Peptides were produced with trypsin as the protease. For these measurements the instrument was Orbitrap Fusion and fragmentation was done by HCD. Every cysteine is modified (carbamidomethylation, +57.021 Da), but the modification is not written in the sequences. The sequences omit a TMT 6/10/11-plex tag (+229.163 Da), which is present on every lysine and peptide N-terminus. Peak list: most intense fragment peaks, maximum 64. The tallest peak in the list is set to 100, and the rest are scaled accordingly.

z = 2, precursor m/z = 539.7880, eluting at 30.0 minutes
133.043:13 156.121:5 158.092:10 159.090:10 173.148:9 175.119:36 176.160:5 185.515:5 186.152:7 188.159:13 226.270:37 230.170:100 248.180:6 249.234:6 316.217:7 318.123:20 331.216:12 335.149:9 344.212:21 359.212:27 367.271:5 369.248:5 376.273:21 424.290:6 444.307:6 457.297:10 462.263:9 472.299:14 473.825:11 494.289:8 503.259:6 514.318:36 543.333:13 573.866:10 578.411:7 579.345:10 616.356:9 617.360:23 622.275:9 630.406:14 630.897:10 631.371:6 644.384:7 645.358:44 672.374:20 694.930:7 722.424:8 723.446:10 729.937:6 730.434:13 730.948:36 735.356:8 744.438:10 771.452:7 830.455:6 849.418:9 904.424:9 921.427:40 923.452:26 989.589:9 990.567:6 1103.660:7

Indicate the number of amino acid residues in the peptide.
The peptide has 7 residues.

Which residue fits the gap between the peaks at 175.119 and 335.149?
Spacing 160.030 -> cysteine (C) with carbamidomethylation, residue mass 160.031.

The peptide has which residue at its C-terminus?
R, that is, arginine.

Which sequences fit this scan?
NLGMVCR, probability 0.99

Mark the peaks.
immonium C(cam) at 133.043; y1-NH3 at 158.092; y1 at 175.119; tag ion at 230.170; a1 at 316.217; y2-NH3 at 318.123; y2 at 335.149; b1 at 344.212; b2 at 457.297; b3 at 514.318; a4 at 617.360; y5 at 622.275; b4 at 645.358; y6 at 735.356

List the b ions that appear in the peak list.
b1, b2, b3 and b4.

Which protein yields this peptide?
WASH complex subunit 5 (WASHC5, Q12768), residues 1059 to 1065.

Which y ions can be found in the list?
y1, y2, y5 and y6.